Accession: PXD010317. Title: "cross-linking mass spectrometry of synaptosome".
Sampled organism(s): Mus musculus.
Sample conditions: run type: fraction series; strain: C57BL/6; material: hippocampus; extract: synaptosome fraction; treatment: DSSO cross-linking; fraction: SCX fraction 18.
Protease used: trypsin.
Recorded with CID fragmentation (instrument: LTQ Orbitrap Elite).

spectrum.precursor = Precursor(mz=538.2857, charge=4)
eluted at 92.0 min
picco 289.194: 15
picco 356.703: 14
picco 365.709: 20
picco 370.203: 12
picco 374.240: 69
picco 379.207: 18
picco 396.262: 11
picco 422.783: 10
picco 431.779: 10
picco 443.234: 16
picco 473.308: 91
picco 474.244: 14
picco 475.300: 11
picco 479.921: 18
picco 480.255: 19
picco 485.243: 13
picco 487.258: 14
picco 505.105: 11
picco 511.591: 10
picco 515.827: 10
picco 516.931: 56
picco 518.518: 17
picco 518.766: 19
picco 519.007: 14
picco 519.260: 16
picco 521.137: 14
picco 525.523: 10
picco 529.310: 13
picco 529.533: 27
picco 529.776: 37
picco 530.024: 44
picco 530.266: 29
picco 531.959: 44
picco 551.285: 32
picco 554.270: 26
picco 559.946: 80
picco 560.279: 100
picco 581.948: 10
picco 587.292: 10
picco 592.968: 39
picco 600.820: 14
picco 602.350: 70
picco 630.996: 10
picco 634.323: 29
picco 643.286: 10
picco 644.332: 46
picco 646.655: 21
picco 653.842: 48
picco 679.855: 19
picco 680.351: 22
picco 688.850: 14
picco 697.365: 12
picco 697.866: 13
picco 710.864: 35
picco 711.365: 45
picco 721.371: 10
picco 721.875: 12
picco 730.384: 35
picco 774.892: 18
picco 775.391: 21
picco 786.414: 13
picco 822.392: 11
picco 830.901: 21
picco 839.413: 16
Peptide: KLDGETIPHFPANQEVLNK
P(correct): 85%
Alternative assignments: something else (15%)
Modified residues: none
Chemical formula: C96H152N26O30
Error: -1.4 ppm
Share of listed intensity explained: 52%
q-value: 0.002
Protein match: Adenylosuccinate synthetase isozyme 2 (Adss2, P46664)
Species: Mus musculus
Observed mass: 2149.114 Da
Cleavage: one end was not made by the enzyme
Stretches of unproven order: K1-I7, P8-A12, L17-K19
What each peak is:
356.703 y6-18^2
365.709 y6^2
370.203 b7-18^2
374.240 y3
379.207 b7^2
473.308 y4
474.244 b13^3
487.258 b9-18^2
516.931 b14^3
559.946 b15^3
560.279 b15^3+i
592.968 b16^3
602.350 y5
653.842 b12^2
688.850 y12-17^2
697.365 y12^2
697.866 y12^2+i
710.864 b13^2
711.365 b13^2+i
774.892 b14^2
775.391 b14^2+i
830.901 b15-17^2
839.413 b15^2